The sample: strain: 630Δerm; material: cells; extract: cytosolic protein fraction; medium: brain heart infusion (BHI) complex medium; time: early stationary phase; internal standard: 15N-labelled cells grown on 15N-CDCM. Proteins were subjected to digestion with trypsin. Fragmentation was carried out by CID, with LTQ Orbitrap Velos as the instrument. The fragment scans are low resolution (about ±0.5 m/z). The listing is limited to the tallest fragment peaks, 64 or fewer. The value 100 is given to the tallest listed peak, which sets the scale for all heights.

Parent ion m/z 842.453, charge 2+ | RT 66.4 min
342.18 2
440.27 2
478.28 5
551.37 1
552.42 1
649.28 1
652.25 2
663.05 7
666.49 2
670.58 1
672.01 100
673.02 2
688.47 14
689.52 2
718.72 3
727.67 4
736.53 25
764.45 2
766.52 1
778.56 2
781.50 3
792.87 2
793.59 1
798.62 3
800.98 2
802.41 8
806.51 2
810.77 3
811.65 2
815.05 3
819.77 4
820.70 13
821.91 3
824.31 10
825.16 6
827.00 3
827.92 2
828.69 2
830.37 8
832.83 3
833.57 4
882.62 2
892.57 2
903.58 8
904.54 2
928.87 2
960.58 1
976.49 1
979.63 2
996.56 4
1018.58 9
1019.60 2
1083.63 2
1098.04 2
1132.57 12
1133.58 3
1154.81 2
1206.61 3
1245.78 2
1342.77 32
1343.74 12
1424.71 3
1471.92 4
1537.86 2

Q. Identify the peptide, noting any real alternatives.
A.
#1 VIEPLNDTNPLW[+31.9898]LK, probable, 90%

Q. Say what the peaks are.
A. y11²⁺ at 672.01, y11 at 1342.77, y12²⁺ at 736.53, y5 at 688.47, y9 at 1132.57, y11 isotope at 1343.74, y8 at 1018.58, y7 at 903.58, y6 at 802.41, y11-H2O²⁺ at 663.05, y3 at 478.28, b9 at 996.56, parent-H2O²⁺ at 833.57, y12 at 1471.92, y9 isotope at 1133.58, b11 at 1206.61, b12 at 1424.71, b7 at 781.50, y7 isotope at 904.54, y8 isotope at 1019.60, y5 isotope at 689.52, b13 at 1537.86

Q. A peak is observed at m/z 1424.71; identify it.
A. It is b12 at m/z 1424.71: the first 12 residues (VIEPLNDTNPLW), charge 1+.